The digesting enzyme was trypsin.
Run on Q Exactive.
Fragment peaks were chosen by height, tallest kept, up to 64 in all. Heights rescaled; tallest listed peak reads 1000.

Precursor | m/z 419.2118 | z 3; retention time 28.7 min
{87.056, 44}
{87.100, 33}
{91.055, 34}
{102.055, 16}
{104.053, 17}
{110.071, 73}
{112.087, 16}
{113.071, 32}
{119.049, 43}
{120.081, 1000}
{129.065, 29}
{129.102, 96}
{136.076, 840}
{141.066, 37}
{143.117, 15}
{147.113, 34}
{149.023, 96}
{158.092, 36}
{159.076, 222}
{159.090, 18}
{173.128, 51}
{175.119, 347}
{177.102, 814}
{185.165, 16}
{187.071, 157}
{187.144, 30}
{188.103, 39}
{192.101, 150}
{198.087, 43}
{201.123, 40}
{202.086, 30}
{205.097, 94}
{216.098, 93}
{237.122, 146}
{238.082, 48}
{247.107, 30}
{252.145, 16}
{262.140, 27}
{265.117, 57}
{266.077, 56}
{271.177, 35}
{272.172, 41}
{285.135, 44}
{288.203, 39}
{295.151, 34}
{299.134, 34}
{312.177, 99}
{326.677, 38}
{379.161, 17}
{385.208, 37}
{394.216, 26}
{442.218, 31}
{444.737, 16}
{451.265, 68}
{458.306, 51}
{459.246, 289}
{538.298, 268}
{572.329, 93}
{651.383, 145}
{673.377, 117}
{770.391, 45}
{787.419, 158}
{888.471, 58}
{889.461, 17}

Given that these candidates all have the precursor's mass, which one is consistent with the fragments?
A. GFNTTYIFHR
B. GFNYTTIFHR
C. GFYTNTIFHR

GFYTNTIFHR, listed as C. The number of matched b and y ions is 5 for A, 6 for B and 10 for C.

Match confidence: 99%
Fragment matches:
imm. F	120.081
imm. Y	136.076
a2	177.102
y1	175.119
y3	459.246
y6	787.419
int. YT-28	237.122
y5	673.377
y2	312.177
b2	205.097
y4	572.329
int. TN	216.098
imm. H	110.071
y7	888.471
int. YT	265.117
y6-17	770.391
imm. N	87.056
int. FH	285.135
int. TN-18	198.087
int. TN-28	188.103
y6-18^2	385.208
y1-17	158.092
y2-17	295.151
y3-17	442.218
int. YT-18	247.107
y6^2	394.216
int. YTN	379.161
y7^2	444.737
imm. R-17	112.087